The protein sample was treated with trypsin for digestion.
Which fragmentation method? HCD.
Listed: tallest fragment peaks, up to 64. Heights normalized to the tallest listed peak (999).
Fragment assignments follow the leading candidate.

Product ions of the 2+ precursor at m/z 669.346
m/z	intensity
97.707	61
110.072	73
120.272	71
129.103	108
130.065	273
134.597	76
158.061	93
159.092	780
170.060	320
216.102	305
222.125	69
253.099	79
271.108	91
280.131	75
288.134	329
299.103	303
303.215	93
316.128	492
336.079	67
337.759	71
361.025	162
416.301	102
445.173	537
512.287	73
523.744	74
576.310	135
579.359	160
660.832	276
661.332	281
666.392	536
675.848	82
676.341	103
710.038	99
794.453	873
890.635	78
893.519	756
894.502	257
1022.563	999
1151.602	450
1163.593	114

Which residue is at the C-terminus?
Lysine, symbol K.

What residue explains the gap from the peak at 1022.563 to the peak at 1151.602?
The distance between the peaks is 129.039, which fits the residue mass of glutamate (E), 129.043.

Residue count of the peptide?
10 residues in total.

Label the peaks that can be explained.
129.103,y1-H2O
159.092,imm(W)
288.134,a2
303.215,y2
316.128,b2
416.301,y3
445.173,b3
576.310,y9++
579.359,y4
660.832,prec-NH3++
661.332,prec-NH3++ isotope
666.392,y5
794.453,y6
893.519,y7
1022.563,y8
1151.602,y9

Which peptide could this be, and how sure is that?
- WEEVQSYIRK (99%)

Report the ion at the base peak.
The peak at m/z 1022.563 is y8: the last 8 residues (EVQSYIRK), charge 1+.

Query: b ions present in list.
b2 and b3.